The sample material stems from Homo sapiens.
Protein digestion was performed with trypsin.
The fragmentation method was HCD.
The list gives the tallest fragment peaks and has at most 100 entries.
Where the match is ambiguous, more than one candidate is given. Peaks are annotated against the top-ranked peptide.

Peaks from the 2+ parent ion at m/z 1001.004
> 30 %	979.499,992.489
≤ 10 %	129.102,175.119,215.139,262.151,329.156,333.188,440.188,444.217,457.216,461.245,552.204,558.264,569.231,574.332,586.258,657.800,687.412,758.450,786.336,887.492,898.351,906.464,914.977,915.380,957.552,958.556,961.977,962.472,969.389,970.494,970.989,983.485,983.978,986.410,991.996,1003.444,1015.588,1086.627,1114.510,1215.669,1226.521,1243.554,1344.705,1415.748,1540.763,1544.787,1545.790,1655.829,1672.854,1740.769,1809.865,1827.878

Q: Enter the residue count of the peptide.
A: A total of 17 residues.

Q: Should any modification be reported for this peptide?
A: Yes, it is modified: carbamylation on the N-terminus.

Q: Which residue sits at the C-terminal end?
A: Arginine, R.

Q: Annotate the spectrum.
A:
175.119	y1
262.151	y2
333.188	y3
461.245	y4
574.332	y5
687.412	y6
758.450	y7
887.492	y8
1015.588	y9
1086.627	y10
1215.669	y11
1344.705	y12
1415.748	y13
1544.787	y14
1672.854	y15
914.977	y16^2
329.156	b2
457.216	b3
586.258	b4
786.336	b6
915.380	b7
986.410	b8
1114.510	b9
1243.554	b10
657.800	b11^2
1540.763	b13
444.217	y4-NH3
1655.829	y15-NH3
906.464	y16-NH3^2
440.188	b3-NH3
569.231	b4-NH3
898.351	b7-NH3
969.389	b8-NH3
1226.521	b10-NH3
1809.865	b16-NH3
558.264	a4
991.996	parent-H2O^2
992.489	parent-NH3^2
1545.790	y14 iso1

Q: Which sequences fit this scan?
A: (carb)-ERQEAEEAKEALLQASR
ID confidence: near certain, 99%

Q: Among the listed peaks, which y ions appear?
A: y1, y2, y3, y4, y5, y6, y7, y8, y9, y10, y11, y12, y13, y14, y15 and y16.